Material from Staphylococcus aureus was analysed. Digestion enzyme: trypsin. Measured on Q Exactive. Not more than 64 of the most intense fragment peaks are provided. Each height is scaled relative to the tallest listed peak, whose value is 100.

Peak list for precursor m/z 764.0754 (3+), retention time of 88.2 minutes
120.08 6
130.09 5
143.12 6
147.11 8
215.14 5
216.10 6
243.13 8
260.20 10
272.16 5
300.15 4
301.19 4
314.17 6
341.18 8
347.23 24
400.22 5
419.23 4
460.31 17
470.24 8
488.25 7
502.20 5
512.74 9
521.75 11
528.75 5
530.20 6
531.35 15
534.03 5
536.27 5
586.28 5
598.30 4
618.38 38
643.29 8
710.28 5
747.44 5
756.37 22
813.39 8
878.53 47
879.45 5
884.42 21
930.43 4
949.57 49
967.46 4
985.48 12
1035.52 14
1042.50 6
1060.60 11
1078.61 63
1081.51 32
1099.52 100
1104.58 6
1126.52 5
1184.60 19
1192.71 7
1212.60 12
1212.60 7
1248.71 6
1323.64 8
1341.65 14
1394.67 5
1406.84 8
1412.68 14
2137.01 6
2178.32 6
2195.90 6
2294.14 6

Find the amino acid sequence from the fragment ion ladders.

Taking the precursor at m/z 764.0754 with its charge of 3+, we get a neutral mass of 2289.204 Da.

Stepping through the y ions from the C-terminus, beginning from water plus a proton (19.018):
y1 147.11: +128.09 = K
y2 260.20: +113.09 = L/I
y3 347.23: +87.03 = S
y4 460.31: +113.08 = L/I
y5 531.35: +71.04 = A
y6 618.38: +87.03 = S
y8 878.53: +260.15 = possibly F + L/I
y9 949.57: +71.04 = A
y10 1078.61: +129.04 = E
y12 1248.71: +170.10 = possibly A + V, or G + L/I
Whole peptide (MH+) minus the last y ion: 1041.50 = a gap, left open

b ions in order from the N-terminus, measured from a proton (1.007):
b 530.20: +529.19 = a gap, left open
b 643.29: +113.09 = L/I
b 756.37: +113.08 = L/I
b 813.39: +57.02 = G
b 884.42: +71.03 = A
b 985.48: +101.06 = T
b 1042.50: +57.02 = G
b 1099.52: +57.02 = G
b 1212.60: +113.08 = L/I
b 1341.65: +129.05 = E
b 1412.68: +71.03 = A

So far the sequence reads {529.19}LLGATGGLEA{260.15}SALSLK, with masses in place of the unread parts. L = Leu or Ile.

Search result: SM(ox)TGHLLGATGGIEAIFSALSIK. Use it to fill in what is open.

SM(ox)TGH weighs 529.195, for the gap of 529.19.
IF weighs 260.152, for the gap of 260.15.
The whole peptide comes to 2289.204 Da, against 2289.204 measured.

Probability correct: 98%
Interpreted peaks: 147.11 y(1)+ | 260.20 y(2)+ | 347.23 y(3)+ | 460.31 y(4)+ | 531.35 y(5)+ | 618.38 y(6)+ | 878.53 y(8)+ | 949.57 y(9)+ | 1078.61 y(10)+ | 1248.71 y(12)+ | 530.20 b(5)+ | 643.29 b(6)+ | 756.37 b(7)+ | 813.39 b(8)+ | 884.42 b(9)+ | 985.48 b(10)+ | 1042.50 b(11)+ | 521.75 b(11)++ | 1099.52 b(12)+ | 1212.60 b(13)+ | 1341.65 b(14)+ | 1412.68 b(15)+ | 130.09 y(1)-NH3+ | 747.44 y(7)-H2O+ | 1060.60 y(10)-H2O+ | 967.46 b(10)-H2O+ | 512.74 b(11)-H2O++ | 1035.52 b(12)-CH4SO+ | 1081.51 b(12)-H2O+ | 1323.64 b(14)-H2O+ | 1394.67 b(15)-H2O+ | 502.20 a(5)+ | 1184.60 a(13)+ | 215.14 int IE-CO | 216.10 int TGG | 243.13 int IE | 272.16 int SAL | 300.15 int GIE | 314.17 int IEA | 419.23 int AIFS | 120.08 imm(F)